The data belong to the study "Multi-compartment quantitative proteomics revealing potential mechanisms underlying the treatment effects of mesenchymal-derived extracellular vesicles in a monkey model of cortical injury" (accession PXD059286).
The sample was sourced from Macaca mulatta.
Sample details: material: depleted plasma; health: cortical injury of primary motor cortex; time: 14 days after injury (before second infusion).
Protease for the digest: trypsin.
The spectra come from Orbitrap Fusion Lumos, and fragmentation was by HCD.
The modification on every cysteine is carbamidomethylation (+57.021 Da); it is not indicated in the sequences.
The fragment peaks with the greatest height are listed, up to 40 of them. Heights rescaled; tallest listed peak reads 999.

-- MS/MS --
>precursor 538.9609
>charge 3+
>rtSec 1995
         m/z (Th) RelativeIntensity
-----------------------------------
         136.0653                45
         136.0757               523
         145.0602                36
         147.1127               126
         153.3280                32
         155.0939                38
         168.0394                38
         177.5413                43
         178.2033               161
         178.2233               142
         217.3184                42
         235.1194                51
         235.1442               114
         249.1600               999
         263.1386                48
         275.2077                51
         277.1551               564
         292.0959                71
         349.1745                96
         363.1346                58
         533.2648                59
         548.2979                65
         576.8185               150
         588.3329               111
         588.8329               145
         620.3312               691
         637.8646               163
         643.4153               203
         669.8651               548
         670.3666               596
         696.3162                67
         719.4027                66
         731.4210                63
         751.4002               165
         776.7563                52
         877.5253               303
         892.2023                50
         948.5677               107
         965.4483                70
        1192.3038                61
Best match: IYVSGM(ox)APHPSLAKK [0.99]
Modified residues: oxidation on M6
Molecular formula: C73H119N19O20S
Calculated monoisotopic mass: 1613.8599 Da
Bonds covered: 10 of 14
Assignments: 147.11 y_1 +K, 275.21 y_2 +K, 643.42 y_6, 877.53 y_8 +PH, 948.57 y_9 +A, 548.30 y_10++ +M(ox), 576.82 y_11++ +G, 620.33 y_12++ +S, 669.87 y_13++ +V, 751.40 y_14++ +Y, 277.16 b_2 +IY, 588.33 y_12-CH4SO++, 637.86 y_13-CH4SO++, 719.40 y_14-CH4SO++, 249.16 a_2, 145.06 int. SG, 235.12 int. PH, 235.14 int. YV-CO, 263.14 int. YV, 292.10 int. SGM(ox), 363.13 int. SGM(ox)A, 136.08 immonium Y, 588.83 y_12-CH4SO++ M+1, 670.37 y_13++ M+1